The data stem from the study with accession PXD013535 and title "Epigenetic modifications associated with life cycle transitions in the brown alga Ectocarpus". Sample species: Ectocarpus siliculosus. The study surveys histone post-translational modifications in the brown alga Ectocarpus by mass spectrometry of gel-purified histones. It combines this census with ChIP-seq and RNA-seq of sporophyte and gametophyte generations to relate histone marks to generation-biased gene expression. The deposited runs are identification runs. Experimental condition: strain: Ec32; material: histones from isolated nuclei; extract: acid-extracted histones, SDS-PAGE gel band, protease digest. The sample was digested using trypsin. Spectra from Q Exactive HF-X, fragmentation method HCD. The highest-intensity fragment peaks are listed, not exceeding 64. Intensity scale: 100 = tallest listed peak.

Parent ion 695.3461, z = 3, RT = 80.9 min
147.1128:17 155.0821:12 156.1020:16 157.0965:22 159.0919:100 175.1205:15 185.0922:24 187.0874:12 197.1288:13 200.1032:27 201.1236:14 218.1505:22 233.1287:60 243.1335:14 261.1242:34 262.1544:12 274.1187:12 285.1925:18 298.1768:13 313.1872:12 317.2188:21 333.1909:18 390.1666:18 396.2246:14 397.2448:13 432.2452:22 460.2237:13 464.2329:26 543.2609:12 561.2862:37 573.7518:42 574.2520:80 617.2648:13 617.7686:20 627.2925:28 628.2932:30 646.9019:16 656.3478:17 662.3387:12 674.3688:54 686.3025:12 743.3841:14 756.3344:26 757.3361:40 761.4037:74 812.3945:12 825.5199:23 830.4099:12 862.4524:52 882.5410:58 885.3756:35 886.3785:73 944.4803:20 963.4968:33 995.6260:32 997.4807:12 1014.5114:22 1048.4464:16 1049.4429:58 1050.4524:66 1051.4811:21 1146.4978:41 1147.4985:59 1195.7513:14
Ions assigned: y_1+ (147.1128), y_2+ (218.1505), y_3+ (317.2188), y_4+ (432.2452), y_5+ (561.2862), y_6+ (674.3688), y_7+ (761.4037), y_8+ (862.4524), y_9+ (963.4968), b_3+ (200.1032), b_4+ (313.1872), b_5+ (460.2237), y_2-NH3+ (201.1236), b_5-CH4SO+ (396.2246), b_6-H2O+ (543.2609), b_7-H2O+ (656.3478), b_9-H2O+ (830.4099), a_4+ (285.1925), imm. W (159.0919)
Match: AGALM(+15.99)TLSSWSTTSLEDVAK (prob. 99%)
PTMs: oxidation on M5
Theoretical neutral mass: 2083.0143 Da
Precursor error: +1.0 ppm
Explained intensity: 32%
Bond coverage: 12 of 19
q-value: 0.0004
Residues the ladder does not order: A1-A3, T6-S11